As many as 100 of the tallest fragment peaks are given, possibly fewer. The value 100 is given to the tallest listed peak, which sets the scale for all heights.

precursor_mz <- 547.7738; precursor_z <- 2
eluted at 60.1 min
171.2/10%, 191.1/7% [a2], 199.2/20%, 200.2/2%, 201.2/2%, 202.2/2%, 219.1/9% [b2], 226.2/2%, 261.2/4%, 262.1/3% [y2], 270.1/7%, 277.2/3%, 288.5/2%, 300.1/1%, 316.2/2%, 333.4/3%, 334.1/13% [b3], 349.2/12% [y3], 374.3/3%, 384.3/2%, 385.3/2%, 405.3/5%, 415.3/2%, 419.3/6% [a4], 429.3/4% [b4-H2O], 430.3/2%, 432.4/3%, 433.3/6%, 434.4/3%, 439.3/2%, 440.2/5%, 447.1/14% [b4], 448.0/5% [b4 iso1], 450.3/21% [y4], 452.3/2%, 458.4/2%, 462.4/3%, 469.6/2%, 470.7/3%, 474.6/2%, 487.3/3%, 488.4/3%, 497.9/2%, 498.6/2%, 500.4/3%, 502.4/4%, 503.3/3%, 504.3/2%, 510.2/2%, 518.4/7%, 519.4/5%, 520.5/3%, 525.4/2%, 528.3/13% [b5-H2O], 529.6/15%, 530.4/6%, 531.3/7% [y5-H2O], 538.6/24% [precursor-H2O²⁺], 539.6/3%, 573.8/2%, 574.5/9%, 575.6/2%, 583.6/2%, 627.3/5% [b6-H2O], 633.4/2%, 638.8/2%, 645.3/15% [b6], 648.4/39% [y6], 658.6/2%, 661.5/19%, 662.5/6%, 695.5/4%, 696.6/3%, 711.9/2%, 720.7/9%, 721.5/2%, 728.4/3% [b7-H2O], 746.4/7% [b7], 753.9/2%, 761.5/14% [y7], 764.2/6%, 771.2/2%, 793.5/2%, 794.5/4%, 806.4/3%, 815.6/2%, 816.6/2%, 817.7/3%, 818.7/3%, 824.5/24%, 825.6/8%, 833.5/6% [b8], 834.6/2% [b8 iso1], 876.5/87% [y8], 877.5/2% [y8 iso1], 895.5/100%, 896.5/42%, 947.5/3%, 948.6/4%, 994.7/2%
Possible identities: {"SMDLVVTSDK": 0.99}
Modified residues: none
Elemental formula: C45H79N11O18S
Monoisotopic mass: 1093.5325 Da
Precursor mass error: +0.5 ppm
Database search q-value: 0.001
Protein match: Ribokinase (rbsK, P36945)
Species: Bacillus subtilis
Order not fixed by the main ion series: S1-M2, D9-K10

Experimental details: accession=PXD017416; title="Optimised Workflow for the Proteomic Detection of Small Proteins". The sample is from Bacillus subtilis subsp. subtilis str. 168. Recorded for this sample: strain: 168 trp+; material: cells; extract: trypsin digest; method: LTQ Orbitrap Elite, CID. Cleaved with trypsin. Fragmentation mode: CID. Expect fragment mass errors of up to 0.5 m/z.